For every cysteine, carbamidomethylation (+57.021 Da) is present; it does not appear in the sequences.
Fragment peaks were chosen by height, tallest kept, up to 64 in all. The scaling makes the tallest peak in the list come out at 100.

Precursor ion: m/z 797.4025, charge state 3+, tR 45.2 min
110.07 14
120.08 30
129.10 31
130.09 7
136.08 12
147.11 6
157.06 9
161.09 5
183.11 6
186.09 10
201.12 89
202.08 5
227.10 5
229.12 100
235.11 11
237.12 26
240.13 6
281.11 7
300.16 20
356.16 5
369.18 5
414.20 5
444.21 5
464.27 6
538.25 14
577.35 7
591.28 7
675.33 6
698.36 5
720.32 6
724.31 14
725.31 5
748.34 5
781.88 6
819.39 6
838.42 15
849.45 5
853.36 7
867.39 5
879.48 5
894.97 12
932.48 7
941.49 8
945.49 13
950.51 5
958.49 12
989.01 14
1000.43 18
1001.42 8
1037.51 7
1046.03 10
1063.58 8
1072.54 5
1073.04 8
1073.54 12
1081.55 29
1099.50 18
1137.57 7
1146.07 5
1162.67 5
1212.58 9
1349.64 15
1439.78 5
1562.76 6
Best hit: VEANSTLLNVHIVFEGEKEFD (very high)
Mods: none | Molecular formula: C107H164N26O36 | Calculated monoisotopic mass: 2389.1802 Da | Error: +2.3 ppm | Bond coverage: 16 of 20 | Protein's organism: Homo sapiens | Measured neutral mass: 2389.186 Da
Assigned peaks: H immonium at 110.07, F immonium at 120.08, internal AN at 186.09, a2 at 201.12, internal NS at 202.08, b2 at 229.12, y2 at 281.11, b3 at 300.16, b4 at 414.20, internal EGEK at 444.21, y4 at 538.25, y11 2+ at 675.33, y6 at 724.31, y13 2+ at 781.88, y14 2+ at 838.42, y7 at 853.36, y15 2+ at 894.97, y16 2+ at 945.49, y17 2+ at 989.01, y8 at 1000.43, y18-NH3 2+ at 1037.51, y18 2+ at 1046.03, y19-H2O 2+ at 1072.54, y19-NH3 2+ at 1073.04, y19-NH3 2+ 13C at 1073.54, y19 2+ at 1081.55, y9 at 1099.50, y20 2+ at 1146.07, y10 at 1212.58, y11 at 1349.64, y13 at 1562.76

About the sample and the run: Biological source: Homo sapiens. Precursors were fragmented using HCD.